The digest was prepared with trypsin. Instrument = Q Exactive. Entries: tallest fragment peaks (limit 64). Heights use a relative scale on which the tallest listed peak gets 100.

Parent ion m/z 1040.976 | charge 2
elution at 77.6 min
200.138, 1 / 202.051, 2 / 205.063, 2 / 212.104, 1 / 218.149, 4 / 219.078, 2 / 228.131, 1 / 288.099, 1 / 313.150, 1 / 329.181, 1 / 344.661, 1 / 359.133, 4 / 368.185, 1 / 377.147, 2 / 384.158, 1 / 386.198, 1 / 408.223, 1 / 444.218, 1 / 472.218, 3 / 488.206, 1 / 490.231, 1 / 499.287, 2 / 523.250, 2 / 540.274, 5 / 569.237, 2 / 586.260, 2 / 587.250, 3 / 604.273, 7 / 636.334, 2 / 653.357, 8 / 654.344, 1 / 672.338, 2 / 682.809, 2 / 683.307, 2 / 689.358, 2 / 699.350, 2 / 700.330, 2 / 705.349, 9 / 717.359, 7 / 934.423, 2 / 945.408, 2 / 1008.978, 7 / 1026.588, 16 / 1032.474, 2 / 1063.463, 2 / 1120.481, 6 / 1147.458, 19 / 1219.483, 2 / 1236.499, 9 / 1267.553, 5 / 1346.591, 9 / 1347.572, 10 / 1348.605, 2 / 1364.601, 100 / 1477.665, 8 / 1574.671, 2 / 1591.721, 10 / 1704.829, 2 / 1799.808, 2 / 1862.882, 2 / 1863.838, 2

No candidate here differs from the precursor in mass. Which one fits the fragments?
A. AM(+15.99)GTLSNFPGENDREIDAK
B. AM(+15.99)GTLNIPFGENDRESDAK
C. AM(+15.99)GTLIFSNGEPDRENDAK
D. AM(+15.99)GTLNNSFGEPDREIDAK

Candidate B, AM(+15.99)GTLNIPFGENDRESDAK. b and y ion matches: 8 for A, 18 for B, 8 for C and 10 for D.

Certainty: probable
Identified fragments:
y2: 218.149
y6: 705.349
y8: 934.423
y9: 1063.463
y10: 1120.481
y11: 1267.553
y12: 1364.601
y12²⁺: 682.809
y13: 1477.665
y14: 1591.721
y15: 1704.829
y17: 1862.882
b2: 219.078
b4: 377.147
b5: 490.231
b6: 604.273
b7: 717.359
b17: 1863.838
y2-H2O: 200.138
y12-H2O: 1346.591
y12-NH3: 1347.572
b4-CH4SO: 313.150
b4-H2O: 359.133
b5-H2O: 472.218
b6-CH4SO: 540.274
b6-H2O: 586.260
b6-NH3: 587.250
b7-CH4SO: 653.357
b7-H2O: 699.350
b7-NH3: 700.330
b17-CH4SO: 1799.808
a7: 689.358
p-CH4SO²⁺: 1008.978
p-NH3²⁺: 1032.474
internal M(+15.99)G: 205.063
internal LN: 228.131
internal TLN: 329.181
internal DRES: 488.206
y12²⁺ 13C: 683.307